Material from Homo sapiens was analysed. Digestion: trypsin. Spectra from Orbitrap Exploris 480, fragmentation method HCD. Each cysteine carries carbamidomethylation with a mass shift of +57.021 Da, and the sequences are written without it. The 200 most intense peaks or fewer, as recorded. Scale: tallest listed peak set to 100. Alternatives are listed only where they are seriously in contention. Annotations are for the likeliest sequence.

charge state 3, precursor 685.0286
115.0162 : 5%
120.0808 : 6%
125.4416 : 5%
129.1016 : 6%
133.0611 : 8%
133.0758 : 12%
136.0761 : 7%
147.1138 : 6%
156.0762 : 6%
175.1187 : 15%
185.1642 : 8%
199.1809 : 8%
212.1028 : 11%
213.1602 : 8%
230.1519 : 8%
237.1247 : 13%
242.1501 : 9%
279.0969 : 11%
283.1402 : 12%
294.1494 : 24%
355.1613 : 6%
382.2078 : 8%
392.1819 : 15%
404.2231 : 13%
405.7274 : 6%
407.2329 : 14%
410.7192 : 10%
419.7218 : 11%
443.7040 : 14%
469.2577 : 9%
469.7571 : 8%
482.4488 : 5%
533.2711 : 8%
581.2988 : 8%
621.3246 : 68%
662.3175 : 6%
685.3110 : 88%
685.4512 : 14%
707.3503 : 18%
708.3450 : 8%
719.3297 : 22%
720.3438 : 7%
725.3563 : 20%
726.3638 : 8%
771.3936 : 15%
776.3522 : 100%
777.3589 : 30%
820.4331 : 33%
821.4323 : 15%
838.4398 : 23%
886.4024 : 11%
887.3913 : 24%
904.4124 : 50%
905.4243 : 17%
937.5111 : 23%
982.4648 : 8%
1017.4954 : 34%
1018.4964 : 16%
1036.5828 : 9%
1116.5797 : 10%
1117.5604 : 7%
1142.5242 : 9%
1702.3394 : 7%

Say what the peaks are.
175.1187 (y1+), 404.2231 (y3+), 533.2711 (y4+), 719.3297 (y6+), 776.3522 (y7+), 904.4124 (y8+), 1017.4954 (y9+), 212.1028 (b2+), 283.1402 (b3+), 382.2078 (b4+), 581.2988 (b6+), 725.3563 (b8+), 838.4398 (b9+), 937.5111 (b10+), 1036.5828 (b11+), 886.4024 (y8-H2O+), 887.3913 (y8-NH3+), 443.7040 (y8-H2O++), 707.3503 (b8-H2O+), 820.4331 (b9-H2O+), 185.1642 (internal IV-CO), 213.1602 (internal IV), 242.1501 (internal LQ), 726.3638 (b8+ 13C), 777.3589 (y7+ 13C), 821.4323 (b9-H2O+ 13C), 1018.4964 (y9+ 13C)

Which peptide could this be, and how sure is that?
NPAVQAGSIVVLQGGEETQR
Confidence in the match: 0.98
Alternative assignments: none close